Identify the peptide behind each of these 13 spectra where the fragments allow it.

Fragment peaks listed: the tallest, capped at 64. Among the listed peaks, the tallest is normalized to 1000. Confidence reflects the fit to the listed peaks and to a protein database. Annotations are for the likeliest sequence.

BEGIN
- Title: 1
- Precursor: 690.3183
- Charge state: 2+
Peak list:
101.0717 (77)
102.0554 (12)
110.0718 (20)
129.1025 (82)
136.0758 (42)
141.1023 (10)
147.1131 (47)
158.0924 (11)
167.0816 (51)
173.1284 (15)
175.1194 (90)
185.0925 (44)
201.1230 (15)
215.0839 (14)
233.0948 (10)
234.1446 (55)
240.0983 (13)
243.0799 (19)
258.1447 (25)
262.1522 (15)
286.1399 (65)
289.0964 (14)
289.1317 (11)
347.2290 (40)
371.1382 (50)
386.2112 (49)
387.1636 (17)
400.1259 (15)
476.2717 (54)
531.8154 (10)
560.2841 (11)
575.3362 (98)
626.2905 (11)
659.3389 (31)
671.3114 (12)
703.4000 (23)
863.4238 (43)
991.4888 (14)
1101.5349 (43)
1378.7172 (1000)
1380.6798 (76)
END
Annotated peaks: 101.0717 is Q immonium | 102.0554 is a1 | 129.1025 is y1-H2O | 147.1131 is y1 | 233.0948 is a2 | 234.1446 is y2 | 243.0799 is b2-H2O | 347.2290 is y3 | 371.1382 is b3-H2O | 476.2717 is y4 | 575.3362 is y5 | 703.4000 is y6 | 863.4238 is y7 | 991.4888 is y8 | 1101.5349 is y9-H2O
Likeliest peptide: EMQQC(cam)QVELSK
Reliability: 99%
Error: -0.0 ppm
Share of listed intensity explained: 28%
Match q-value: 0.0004
Protein: Paraflagellar rod protein, putative (28H13.515, Q586U8)
Protein's organism: Trypanosoma brucei
Order not fixed by the main ion series: E1-Q3

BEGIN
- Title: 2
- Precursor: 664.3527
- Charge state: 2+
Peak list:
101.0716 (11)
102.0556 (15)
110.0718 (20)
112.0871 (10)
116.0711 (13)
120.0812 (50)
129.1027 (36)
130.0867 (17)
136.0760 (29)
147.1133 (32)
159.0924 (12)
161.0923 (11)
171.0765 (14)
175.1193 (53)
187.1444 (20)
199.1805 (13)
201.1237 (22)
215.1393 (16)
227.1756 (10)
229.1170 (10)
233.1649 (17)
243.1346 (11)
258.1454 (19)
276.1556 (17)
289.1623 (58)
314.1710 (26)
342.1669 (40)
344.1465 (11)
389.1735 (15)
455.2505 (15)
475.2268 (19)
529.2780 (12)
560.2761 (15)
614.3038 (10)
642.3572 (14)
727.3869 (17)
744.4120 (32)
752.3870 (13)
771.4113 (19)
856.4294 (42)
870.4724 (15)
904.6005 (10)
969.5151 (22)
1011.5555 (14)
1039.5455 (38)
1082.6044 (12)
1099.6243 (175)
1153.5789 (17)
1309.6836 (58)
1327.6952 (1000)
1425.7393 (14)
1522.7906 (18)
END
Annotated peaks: 102.0556 is E immonium | 112.0871 is R-NH3 immonium | 175.1193 is y1 | 289.1623 is y2 | 314.1710 is a3 | 342.1669 is b3 | 455.2505 is b4 | 475.2268 is y4 | 614.3038 is y5-NH3 | 727.3869 is y6-NH3 | 744.4120 is y6 | 856.4294 is y7-NH3 | 969.5151 is y8-NH3 | 1011.5555 is a9 | 1039.5455 is b9 | 1082.6044 is y9-NH3 | 1099.6243 is y9 | 1153.5789 is b10 | 1327.6952 is p
Likeliest peptide: (ac)-ADLLELRGENR
Reliability: 99%
Error: +1.3 ppm
Share of listed intensity explained: 72%
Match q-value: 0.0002
Protein: non-specific serine/threonine protein kinase (25N14.205, Q586J4)
Protein's organism: Trypanosoma brucei
Order not fixed by the main ion series: A1-D2, L6-R7, G8-E9

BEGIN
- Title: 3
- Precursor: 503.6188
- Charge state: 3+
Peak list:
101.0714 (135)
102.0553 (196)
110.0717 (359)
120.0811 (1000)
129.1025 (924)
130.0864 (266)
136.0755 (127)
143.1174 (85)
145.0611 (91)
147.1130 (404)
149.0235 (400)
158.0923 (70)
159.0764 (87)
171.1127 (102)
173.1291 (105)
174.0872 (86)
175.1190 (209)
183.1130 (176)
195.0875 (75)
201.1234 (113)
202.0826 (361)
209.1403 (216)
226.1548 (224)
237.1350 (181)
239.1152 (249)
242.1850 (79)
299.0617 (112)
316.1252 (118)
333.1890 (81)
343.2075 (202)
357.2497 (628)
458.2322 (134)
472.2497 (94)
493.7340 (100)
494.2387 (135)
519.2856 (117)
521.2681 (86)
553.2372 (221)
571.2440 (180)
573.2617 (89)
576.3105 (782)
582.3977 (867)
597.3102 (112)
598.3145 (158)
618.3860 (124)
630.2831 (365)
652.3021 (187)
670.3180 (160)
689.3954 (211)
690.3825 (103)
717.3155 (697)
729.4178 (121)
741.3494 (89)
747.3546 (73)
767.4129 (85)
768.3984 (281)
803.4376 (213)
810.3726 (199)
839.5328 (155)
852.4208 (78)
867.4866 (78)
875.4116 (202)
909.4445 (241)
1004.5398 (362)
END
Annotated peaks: 110.0717 is H immonium | 129.1025 is y1-H2O | 130.0864 is y1-NH3 | 147.1130 is y1 | 239.1152 is b2 | 242.1850 is y2-H2O | 357.2497 is y3 | 553.2372 is b6-H2O | 571.2440 is b6 | 582.3977 is y5 | 652.3021 is b7-H2O | 670.3180 is b7 | 741.3494 is b8 | 810.3726 is b9-H2O | 839.5328 is y8 | 909.4445 is b10-H2O
Likeliest peptide: THTSGSVASVPKPLK
Reliability: 99%
Error: -0.8 ppm
Share of listed intensity explained: 36%
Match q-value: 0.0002
Protein: 26S proteasome regulatory non-ATPase subunit (Tb03.5L5.730, Q580S3)
Protein's organism: Trypanosoma brucei
Order not fixed by the main ion series: T1-H2, T3-S6, S9-V10, P11-K12, P13-L14

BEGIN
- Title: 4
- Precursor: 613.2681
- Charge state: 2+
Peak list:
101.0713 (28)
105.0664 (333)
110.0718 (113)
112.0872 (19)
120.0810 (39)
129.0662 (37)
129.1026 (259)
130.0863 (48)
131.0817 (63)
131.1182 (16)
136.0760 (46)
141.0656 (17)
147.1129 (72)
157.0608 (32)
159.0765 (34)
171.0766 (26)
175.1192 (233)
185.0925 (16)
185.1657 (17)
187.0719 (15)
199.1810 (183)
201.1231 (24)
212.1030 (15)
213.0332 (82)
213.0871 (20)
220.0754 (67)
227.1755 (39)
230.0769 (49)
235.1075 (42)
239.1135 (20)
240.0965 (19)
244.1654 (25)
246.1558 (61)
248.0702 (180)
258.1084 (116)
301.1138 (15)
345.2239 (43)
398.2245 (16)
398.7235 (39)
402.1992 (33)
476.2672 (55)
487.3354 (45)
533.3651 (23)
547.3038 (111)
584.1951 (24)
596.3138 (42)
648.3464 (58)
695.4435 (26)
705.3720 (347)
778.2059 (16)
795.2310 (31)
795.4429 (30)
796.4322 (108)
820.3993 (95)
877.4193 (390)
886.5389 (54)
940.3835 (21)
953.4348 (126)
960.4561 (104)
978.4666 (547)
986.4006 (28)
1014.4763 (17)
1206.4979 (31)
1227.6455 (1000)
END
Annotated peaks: 112.0872 is R-NH3 immonium | 175.1192 is y1 | 220.0754 is a2 | 230.0769 is internal-GDG | 246.1558 is y2 | 248.0702 is b2 | 345.2239 is y3 | 476.2672 is y4 | 547.3038 is y5 | 648.3464 is y6 | 705.3720 is y7 | 820.3993 is y8 | 877.4193 is y9 | 960.4561 is y10-H2O | 978.4666 is y10
Likeliest peptide: SC(cam)TGDGTAMVAR
Reliability: 99%
Error: -0.9 ppm
Share of listed intensity explained: 40%
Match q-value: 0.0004
Protein: Succinate dehydrogenase [ubiquinone] flavoprotein subunit, mitochondrial (Tb08.30K1.380, Q57TV5)
Protein's organism: Trypanosoma brucei
Order not fixed by the main ion series: S1-C2

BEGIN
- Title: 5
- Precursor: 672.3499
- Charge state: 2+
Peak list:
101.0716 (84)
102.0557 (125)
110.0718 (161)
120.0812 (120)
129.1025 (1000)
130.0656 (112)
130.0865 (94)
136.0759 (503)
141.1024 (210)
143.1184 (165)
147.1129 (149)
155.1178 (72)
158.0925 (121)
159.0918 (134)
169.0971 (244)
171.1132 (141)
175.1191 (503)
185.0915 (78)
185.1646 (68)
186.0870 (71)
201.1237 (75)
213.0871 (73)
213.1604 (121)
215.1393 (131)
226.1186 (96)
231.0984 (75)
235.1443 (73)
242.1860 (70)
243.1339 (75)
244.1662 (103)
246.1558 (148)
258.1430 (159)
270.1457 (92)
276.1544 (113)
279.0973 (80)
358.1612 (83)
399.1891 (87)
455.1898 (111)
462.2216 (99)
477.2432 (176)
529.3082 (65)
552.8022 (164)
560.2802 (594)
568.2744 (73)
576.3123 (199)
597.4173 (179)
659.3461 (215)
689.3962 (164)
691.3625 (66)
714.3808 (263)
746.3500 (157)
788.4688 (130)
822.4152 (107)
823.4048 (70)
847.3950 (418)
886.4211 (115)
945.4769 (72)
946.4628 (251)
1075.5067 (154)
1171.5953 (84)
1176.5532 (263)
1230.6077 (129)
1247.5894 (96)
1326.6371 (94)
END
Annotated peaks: 101.0716 is Q immonium | 102.0557 is E immonium | 136.0759 is Y immonium | 158.0925 is y1-NH3 | 175.1191 is y1 | 714.3808 is y6 | 1230.6077 is y11
Likeliest peptide: LPGAYQPAIEER
Reliability: 60%
Could also be: IEDSHVTKSAEK [5%]
More than one sequence is compatible with the scan.

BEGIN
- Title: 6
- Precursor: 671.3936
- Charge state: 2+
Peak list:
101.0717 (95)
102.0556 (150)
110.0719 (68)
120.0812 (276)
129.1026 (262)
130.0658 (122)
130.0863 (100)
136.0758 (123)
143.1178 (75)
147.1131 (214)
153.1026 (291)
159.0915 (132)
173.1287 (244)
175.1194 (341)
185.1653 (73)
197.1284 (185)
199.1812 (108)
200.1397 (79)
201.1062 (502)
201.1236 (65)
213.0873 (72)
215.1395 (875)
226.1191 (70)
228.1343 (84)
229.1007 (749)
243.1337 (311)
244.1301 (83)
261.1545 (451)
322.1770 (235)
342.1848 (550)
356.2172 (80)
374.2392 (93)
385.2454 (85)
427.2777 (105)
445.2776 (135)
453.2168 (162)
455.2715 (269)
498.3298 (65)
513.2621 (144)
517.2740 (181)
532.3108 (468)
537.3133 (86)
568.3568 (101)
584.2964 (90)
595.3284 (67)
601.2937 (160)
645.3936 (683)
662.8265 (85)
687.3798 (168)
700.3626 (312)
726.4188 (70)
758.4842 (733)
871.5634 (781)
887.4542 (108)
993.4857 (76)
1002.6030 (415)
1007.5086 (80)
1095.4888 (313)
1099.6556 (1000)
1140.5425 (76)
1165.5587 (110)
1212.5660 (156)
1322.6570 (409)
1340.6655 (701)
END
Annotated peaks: 102.0556 is a1 | 129.1026 is y1-H2O | 130.0863 is y1-NH3 | 147.1131 is y1 | 173.1287 is internal-IS-CO | 200.1397 is internal-IN-CO | 201.1062 is internal-PM-CO | 201.1236 is internal-IS | 215.1395 is a2 | 228.1343 is internal-IN | 229.1007 is internal-PM | 243.1337 is b2 | 244.1301 is y2-NH3 | 261.1545 is y2 | 322.1770 is b3-H2O | 342.1848 is internal-LPM | 374.2392 is y3 | 385.2454 is internal-LISA | 427.2777 is y8-H2O++ | 445.2776 is y4 | 453.2168 is b4-H2O | 455.2715 is internal-LPML | 532.3108 is y5 | 568.3568 is internal-PMLLI | 645.3936 is y6 | 758.4842 is y7 | 871.5634 is y8 | 1002.6030 is y9 | 1099.6556 is y10
Likeliest peptide: ELPMLLISAINK
Reliability: 99%
Error: -0.8 ppm
Share of listed intensity explained: 64%
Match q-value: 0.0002
Protein: Dynein heavy chain, putative (Tb03.27F10.490, Q57WX6)
Protein's organism: Trypanosoma brucei
Order not fixed by the main ion series: E1-L2

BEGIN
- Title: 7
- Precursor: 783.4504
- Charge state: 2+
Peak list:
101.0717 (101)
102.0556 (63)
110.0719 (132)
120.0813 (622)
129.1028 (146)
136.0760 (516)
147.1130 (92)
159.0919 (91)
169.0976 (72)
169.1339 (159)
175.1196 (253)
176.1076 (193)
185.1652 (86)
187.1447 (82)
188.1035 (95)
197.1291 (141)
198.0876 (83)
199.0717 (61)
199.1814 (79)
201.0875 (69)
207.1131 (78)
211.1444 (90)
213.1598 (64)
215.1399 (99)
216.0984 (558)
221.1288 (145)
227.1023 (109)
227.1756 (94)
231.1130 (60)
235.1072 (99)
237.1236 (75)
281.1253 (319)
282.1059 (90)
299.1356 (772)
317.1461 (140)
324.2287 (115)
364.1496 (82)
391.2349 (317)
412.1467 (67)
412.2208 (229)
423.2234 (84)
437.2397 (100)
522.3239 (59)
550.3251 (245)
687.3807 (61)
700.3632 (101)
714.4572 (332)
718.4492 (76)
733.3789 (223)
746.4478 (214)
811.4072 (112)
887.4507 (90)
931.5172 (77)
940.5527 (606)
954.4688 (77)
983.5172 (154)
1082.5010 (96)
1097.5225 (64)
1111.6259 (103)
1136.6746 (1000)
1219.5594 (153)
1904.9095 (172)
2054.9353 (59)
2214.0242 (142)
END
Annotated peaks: 102.0556 is E immonium | 120.0813 is F immonium | 129.1028 is y1-H2O | 147.1130 is y1 | 169.1339 is internal-PV-CO | 187.1447 is internal-TL-CO | 188.1035 is a2 | 197.1291 is internal-PV | 198.0876 is b2-H2O | 199.0717 is b2-NH3 | 199.1814 is internal-LL-CO | 211.1444 is internal-LP | 215.1399 is internal-TL | 216.0984 is b2 | 227.1023 is internal-PE | 227.1756 is internal-LL | 299.1356 is b3-H2O | 317.1461 is b3 | 324.2287 is internal-PLL | 391.2349 is y3 | 412.2208 is b4-H2O | 423.2234 is internal-PVPE | 437.2397 is internal-PEPL | 550.3251 is internal-PEPLL | 714.4572 is y6 | 940.5527 is y8 | 1136.6746 is y10
Likeliest peptide: NTTLPVPEPLLPFK
Reliability: 99%
Error: -0.1 ppm
Share of listed intensity explained: 58%
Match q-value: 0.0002
Protein: OTU domain-containing protein (Tb08.5H5.840, Q57UH7)
Protein's organism: Trypanosoma brucei
Order not fixed by the main ion series: N1-T2, P5-V6, P7-E8, P9-L11, P12-F13

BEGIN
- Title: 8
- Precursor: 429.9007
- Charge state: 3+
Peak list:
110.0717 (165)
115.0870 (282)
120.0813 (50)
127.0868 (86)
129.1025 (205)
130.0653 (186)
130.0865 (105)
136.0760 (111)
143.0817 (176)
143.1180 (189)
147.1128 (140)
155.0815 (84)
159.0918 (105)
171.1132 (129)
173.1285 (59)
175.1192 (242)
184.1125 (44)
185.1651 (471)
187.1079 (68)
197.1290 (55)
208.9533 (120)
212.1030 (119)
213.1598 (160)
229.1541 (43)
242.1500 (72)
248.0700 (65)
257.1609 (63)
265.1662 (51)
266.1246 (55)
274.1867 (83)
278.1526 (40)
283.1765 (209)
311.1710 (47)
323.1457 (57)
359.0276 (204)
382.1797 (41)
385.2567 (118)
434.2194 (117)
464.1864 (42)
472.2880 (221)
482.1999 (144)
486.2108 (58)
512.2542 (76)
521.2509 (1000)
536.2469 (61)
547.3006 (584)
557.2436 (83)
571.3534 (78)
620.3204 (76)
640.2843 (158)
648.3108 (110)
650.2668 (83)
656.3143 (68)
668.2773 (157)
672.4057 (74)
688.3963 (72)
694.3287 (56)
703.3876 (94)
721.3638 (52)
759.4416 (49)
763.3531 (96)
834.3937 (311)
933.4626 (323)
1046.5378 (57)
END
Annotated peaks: 110.0717 is H immonium | 115.0870 is a2 | 129.1025 is y1-H2O | 130.0865 is y1-NH3 | 136.0760 is Y immonium | 143.0817 is b2 | 147.1128 is y1 | 242.1500 is b3 | 278.1526 is y2 | 323.1457 is internal-ANH | 382.1797 is y6++ | 486.2108 is internal-ANHY | 512.2542 is y4 | 763.3531 is y6 | 834.3937 is y7 | 933.4626 is y8 | 1046.5378 is y9
Likeliest peptide: AAVIVANHYAMK
Reliability: 99%
Error: -0.2 ppm
Share of listed intensity explained: 26%
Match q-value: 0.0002
Protein: Variant surface glycoprotein MITAT 1.2 (P26332)
Protein's organism: Trypanosoma brucei
Order not fixed by the main ion series: N7-H8, Y9-A10

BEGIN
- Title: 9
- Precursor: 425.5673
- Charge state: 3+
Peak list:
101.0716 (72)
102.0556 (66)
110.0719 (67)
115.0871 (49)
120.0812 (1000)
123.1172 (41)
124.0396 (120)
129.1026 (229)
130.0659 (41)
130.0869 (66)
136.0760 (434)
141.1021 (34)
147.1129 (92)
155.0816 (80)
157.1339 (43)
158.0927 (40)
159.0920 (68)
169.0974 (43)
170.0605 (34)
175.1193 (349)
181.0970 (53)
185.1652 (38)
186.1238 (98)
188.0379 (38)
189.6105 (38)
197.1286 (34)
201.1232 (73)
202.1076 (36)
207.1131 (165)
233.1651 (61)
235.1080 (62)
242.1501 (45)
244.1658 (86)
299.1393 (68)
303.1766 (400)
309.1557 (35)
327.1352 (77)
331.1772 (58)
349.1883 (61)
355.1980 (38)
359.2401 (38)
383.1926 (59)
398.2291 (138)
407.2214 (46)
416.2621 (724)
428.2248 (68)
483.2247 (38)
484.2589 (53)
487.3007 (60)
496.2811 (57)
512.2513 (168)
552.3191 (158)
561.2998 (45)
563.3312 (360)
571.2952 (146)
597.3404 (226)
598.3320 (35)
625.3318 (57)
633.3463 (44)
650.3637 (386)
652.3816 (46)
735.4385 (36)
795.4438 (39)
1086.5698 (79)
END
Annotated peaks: 101.0716 is Q immonium | 120.0812 is F immonium | 136.0760 is Y immonium | 158.0927 is y1-NH3 | 169.0974 is b2-NH3 | 175.1193 is y1 | 186.1238 is b2 | 201.1232 is internal-LS | 207.1131 is internal-SF-CO | 235.1080 is internal-SF | 242.1501 is internal-LQ | 299.1393 is internal-YY-CO | 303.1766 is y2 | 327.1352 is internal-YY | 331.1772 is b3-H2O | 349.1883 is b3 | 416.2621 is y3 | 484.2589 is a4 | 512.2513 is b4 | 563.3312 is y4 | 597.3404 is a5 | 625.3318 is b5 | 650.3637 is y5
Likeliest peptide: GKYYLSFLQR
Reliability: 99%
Error: -1.4 ppm
Share of listed intensity explained: 66%
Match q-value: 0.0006
Protein: Uncharacterized protein (Tb11.01.5780, Q382B8)
Protein's organism: Trypanosoma brucei
Order not fixed by the main ion series: G1-K2

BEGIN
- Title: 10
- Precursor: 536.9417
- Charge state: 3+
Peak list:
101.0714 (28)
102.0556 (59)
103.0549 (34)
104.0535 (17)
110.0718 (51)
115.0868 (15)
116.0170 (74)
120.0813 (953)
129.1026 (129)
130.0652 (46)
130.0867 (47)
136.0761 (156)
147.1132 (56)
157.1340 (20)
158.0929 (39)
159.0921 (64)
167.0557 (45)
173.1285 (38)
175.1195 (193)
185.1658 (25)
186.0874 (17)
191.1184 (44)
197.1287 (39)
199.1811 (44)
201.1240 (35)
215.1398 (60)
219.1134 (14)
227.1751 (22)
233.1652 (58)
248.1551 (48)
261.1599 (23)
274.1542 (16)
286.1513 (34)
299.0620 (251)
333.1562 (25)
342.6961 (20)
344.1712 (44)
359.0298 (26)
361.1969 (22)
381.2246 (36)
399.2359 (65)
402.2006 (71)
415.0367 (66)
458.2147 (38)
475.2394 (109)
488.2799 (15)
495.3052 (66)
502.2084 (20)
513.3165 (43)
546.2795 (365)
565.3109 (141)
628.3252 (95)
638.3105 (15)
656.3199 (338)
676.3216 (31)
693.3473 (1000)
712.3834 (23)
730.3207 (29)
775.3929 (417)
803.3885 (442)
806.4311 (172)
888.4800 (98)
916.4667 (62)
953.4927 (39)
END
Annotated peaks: 102.0556 is a1 | 120.0813 is F immonium | 158.0929 is y1-NH3 | 159.0921 is W immonium | 175.1195 is y1 | 186.0874 is internal-AN | 191.1184 is b3-H2O++ | 219.1134 is internal-FA | 233.1652 is internal-FI-CO | 261.1599 is internal-FI | 286.1513 is b2 | 333.1562 is internal-FAN | 344.1712 is y2-NH3 | 361.1969 is y2 | 381.2246 is b3-H2O | 399.2359 is b3 | 402.2006 is b6++ | 458.2147 is y3-NH3 | 475.2394 is y3 | 546.2795 is y4 | 628.3252 is a5 | 638.3105 is b5-H2O | 656.3199 is b5 | 676.3216 is y5-NH3 | 693.3473 is y5 | 775.3929 is a6 | 803.3885 is b6 | 806.4311 is y6 | 888.4800 is a7 | 916.4667 is b7 | 953.4927 is y7
Likeliest peptide: ERLPC(cam)FIFANWR
Reliability: 99%
Error: +0.1 ppm
Share of listed intensity explained: 74%
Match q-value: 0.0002
Protein: Acetyl-CoA carboxylase, putative (Tb08.10K10.720, Q57YR7)
Protein's organism: Trypanosoma brucei
Order not fixed by the main ion series: E1-R2, P4-C5

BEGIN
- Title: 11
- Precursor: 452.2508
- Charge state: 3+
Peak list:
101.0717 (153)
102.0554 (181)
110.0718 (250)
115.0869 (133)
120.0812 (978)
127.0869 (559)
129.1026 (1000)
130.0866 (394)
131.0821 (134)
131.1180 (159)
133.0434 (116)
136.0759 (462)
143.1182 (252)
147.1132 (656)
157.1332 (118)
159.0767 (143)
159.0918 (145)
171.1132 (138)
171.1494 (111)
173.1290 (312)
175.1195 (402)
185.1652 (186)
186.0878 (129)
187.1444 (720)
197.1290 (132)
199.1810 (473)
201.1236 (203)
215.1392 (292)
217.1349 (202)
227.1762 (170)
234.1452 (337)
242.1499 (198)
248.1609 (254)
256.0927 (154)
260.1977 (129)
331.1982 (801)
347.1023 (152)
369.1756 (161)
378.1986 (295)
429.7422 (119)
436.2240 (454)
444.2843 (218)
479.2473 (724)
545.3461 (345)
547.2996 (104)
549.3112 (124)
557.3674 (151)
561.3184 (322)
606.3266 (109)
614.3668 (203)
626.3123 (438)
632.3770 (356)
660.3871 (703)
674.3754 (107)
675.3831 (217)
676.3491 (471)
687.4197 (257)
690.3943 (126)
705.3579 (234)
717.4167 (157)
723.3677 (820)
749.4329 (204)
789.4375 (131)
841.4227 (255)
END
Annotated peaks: 120.0812 is F immonium | 129.1026 is y1-H2O | 130.0866 is y1-NH3 | 147.1132 is y1 | 234.1452 is y2 | 378.1986 is y4 | 479.2473 is y5 | 545.3461 is b5 | 614.3668 is b6-H2O | 626.3123 is y6 | 632.3770 is b6 | 705.3579 is y7-H2O | 723.3677 is y7
Likeliest peptide: KVIGFSPFTGSSK
Reliability: 99%
Error: +1.0 ppm
Share of listed intensity explained: 35%
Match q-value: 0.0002
Order not fixed by the main ion series: K1-F5, G10-S11

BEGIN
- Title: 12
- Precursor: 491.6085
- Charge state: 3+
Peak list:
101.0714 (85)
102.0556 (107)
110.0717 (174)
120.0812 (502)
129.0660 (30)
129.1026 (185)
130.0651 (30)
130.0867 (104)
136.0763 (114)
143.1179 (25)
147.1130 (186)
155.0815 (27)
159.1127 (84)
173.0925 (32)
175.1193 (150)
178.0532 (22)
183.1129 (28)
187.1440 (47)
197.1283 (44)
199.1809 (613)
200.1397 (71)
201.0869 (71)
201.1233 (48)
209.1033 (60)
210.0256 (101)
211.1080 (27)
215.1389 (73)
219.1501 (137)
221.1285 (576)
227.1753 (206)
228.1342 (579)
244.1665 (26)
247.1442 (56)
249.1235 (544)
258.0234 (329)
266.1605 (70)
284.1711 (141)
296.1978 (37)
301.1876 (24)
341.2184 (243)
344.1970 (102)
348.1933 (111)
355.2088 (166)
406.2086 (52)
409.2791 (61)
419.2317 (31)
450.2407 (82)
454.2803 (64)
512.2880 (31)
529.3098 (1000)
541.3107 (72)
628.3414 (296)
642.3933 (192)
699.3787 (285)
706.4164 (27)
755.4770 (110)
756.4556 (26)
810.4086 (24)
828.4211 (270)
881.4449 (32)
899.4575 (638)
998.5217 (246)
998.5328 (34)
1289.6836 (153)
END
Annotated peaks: 102.0556 is E immonium | 110.0717 is H immonium | 120.0812 is F immonium | 129.1026 is y1-H2O | 130.0867 is y1-NH3 | 147.1130 is y1 | 173.0925 is internal-AE-CO | 187.1440 is internal-LT-CO | 197.1283 is internal-LT-H2O | 199.1809 is a2 | 201.0869 is internal-AE | 209.1033 is internal-AH | 215.1389 is internal-LT | 219.1501 is internal-FV-CO | 221.1285 is internal-TF-CO | 227.1753 is b2 | 247.1442 is internal-FV | 249.1235 is internal-TF | 266.1605 is y2-H2O | 284.1711 is y2 | 348.1933 is internal-TFV | 355.2088 is y3 | 419.2317 is internal-TFVA | 454.2803 is y4 | 541.3107 is y5 | 628.3414 is y6 | 699.3787 is y7 | 810.4086 is y8-H2O | 828.4211 is y8 | 881.4449 is y9-H2O | 899.4575 is y9 | 998.5217 is y10
Likeliest peptide: ILTFVAEASSVAHK
Reliability: 99%
Error: +0.1 ppm
Share of listed intensity explained: 61%
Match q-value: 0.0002
Protein: Transmembrane 9 superfamily member (Tb08.26N11.400, Q581Y8)
Protein's organism: Trypanosoma brucei
Order not fixed by the main ion series: T3-F4

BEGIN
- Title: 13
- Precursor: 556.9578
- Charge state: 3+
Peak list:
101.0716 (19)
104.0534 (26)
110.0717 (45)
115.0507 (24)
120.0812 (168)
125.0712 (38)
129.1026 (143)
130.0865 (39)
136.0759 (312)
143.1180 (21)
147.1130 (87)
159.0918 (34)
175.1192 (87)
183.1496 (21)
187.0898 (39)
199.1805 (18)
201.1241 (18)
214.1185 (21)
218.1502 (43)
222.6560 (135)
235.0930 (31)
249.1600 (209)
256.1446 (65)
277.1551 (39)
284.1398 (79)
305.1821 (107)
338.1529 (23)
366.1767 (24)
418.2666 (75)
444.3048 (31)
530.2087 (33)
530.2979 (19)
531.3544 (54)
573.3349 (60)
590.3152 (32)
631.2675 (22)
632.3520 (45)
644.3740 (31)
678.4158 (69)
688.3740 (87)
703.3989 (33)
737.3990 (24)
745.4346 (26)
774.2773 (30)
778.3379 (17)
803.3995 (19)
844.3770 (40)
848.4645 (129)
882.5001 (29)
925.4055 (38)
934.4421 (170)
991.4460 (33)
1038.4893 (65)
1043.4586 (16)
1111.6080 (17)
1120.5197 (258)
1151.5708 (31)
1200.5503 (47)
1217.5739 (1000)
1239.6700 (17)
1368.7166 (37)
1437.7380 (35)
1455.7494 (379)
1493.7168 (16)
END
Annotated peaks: 115.0507 is b2 | 120.0812 is F immonium | 129.1026 is y1-H2O | 130.0865 is y1-NH3 | 147.1130 is y1 | 201.1241 is y2-NH3 | 214.1185 is b3 | 218.1502 is y2 | 305.1821 is y3 | 418.2666 is y4 | 531.3544 is y5 | 678.4158 is y6 | 844.3770 is b8 | 991.4460 is b9 | 1239.6700 is y10 | 1368.7166 is y11 | 1437.7380 is y12-H2O | 1455.7494 is y12
Likeliest peptide: GGVSEREEFFLISAK
Reliability: 99%
Error: -0.2 ppm
Share of listed intensity explained: 28%
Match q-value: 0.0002
Protein: Golgi/lysosome glycoprotein 1 (Tb08.26N11.310, Q581Z5)
Protein's organism: Trypanosoma brucei
Order not fixed by the main ion series: R6-E8

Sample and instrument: Organism: Trypanosoma brucei. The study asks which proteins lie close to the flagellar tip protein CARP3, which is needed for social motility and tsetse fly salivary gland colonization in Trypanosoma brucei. Protein digestion was performed with trypsin. These spectra were measured on Q Exactive. The peak lists were processed by MaxQuant, which moves fragments of known charge to their 1+ m/z.